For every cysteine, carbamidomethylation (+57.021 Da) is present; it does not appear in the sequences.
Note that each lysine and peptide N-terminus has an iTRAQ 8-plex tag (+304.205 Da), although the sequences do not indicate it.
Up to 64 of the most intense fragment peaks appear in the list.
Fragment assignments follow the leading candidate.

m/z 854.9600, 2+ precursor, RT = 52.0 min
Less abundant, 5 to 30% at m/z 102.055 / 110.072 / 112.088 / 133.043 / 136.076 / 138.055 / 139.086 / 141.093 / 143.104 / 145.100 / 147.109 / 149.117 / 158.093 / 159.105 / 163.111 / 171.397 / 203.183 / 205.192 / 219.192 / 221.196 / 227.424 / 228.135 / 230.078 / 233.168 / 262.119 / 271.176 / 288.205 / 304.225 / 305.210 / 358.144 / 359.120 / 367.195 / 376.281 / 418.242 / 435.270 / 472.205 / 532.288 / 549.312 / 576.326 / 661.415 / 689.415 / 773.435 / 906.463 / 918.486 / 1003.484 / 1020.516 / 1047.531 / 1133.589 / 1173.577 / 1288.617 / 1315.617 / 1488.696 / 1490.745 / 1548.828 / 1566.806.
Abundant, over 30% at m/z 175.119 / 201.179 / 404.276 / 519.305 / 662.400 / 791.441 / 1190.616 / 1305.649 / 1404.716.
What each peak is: y10 1190.616, y6 791.441, y1 175.119, b10-NH3 1404.716, b2 519.305, b1 404.276, y11 1305.649, y5 662.400, b7 1047.531, y8 1020.516, b6 918.486, a1 376.281, y4-NH3 532.288, b3 576.326, y2-NH3 271.176, y7 906.463, y1-NH3 158.093, y9 1133.589, y4 549.312, y3 435.270, int(NDE) 359.120, b4 689.415, int(ND) 230.078, a4 661.415, int(LNDE) 472.205, int(NF) 262.119, y6-H2O 773.435, immonium E 102.055, y11-NH3 1288.617, y10-NH3 1173.577, y3-NH3 418.242, immonium R-NH3 112.088, int(LN) 228.135, y2 288.205, y8-NH3 1003.484
Ranking:
1) VDGLNDEINFLR (confidence 99%)
PTMs: only the fixed ones
Intensity explained: 69%
Backbone bonds with an ion: 11 of 11
Precursor neutral mass: 1707.905 Da

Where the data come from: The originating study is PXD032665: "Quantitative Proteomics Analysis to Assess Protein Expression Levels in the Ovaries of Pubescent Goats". The sample under study is from Capra hircus. Experimental condition: strain: Anhui white goat; material: ovary; itraq mix: prepubertal and pubertal ovaries. Enzymatic digestion was performed using trypsin. MS instrument: Q Exactive HF.